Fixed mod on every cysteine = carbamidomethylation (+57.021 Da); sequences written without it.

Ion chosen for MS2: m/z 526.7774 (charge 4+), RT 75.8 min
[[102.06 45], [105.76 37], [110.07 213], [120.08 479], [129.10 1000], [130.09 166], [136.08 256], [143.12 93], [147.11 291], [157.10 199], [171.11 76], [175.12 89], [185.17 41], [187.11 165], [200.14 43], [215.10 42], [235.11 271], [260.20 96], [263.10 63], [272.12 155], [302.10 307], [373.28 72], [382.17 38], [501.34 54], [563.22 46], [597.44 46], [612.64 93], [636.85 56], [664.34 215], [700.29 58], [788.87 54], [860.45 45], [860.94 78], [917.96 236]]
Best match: LGVDFYHHYKEDVQLLK
Reliability: secure, 99%
PTMs: none
Chemical formula: C99H146N24O27
Precursor mass error: +0.7 ppm
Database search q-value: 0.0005
Order not shown by the fragments: F5-H7, H8-V13
Peak annotations: 102.06 -> imm. E, 110.07 -> imm. H, 120.08 -> imm. F, 129.10 -> y1-H2O, 130.09 -> y1-NH3, 136.08 -> imm. Y, 143.12 -> a2, 147.11 -> y1, 157.10 -> int GV, 171.11 -> b2, 187.11 -> int VD-CO, 215.10 -> int VD, 235.11 -> int DF-CO, 260.20 -> y2, 263.10 -> int DF, 272.12 -> int GVD, 373.28 -> y3, 501.34 -> y4, 636.85 -> y10++, 664.34 -> y16+++, 860.45 -> y13++, 917.96 -> y14++

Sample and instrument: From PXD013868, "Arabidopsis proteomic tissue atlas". organism=Arabidopsis thaliana. Experimental condition: strain: Columbia-0; genotype: wild type. Enzyme: trypsin. Run on Q Exactive HF, fragmented with HCD.